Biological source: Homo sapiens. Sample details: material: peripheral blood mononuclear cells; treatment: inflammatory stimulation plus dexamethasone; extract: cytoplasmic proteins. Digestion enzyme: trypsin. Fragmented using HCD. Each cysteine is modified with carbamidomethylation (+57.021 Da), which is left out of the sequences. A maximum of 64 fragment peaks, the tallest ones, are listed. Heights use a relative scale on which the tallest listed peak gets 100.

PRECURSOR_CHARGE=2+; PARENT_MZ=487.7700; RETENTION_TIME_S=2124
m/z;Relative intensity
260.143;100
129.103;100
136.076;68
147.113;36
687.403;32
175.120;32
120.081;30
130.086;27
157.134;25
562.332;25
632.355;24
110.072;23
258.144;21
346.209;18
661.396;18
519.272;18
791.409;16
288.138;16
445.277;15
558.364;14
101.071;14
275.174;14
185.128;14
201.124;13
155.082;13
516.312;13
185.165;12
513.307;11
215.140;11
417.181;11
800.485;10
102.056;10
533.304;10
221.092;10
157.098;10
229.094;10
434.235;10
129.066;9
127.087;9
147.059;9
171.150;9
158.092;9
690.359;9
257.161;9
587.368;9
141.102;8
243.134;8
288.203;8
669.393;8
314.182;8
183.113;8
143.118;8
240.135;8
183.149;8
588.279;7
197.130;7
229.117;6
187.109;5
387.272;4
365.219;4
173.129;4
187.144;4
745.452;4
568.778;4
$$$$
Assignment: (+43.01)-MLELVAQK (firm)
Modified residues: carbamylation on the N-terminus
Theoretical neutral mass: 973.5267 Da
Backbone bonds with an ion: 7 of 7
Protein: UBX domain-containing protein 1 (UBXN1, Q04323)
Taxon: Homo sapiens
Measured neutral mass: 973.525 Da
Annotation: {"a2": 260.143, "y1-H2O": 129.103, "y1": 147.113, "y6": 687.403, "y1-NH3": 130.086, "y2-NH3": 258.144, "y3": 346.209, "b2": 288.138, "y4": 445.277, "y5": 558.364, "Imm-Q": 101.071, "y2": 275.174, "b3": 417.181, "y7": 800.485, "Imm-E": 102.056, "a1": 147.059, "y2-H2O": 257.161, "y6-H2O": 669.393}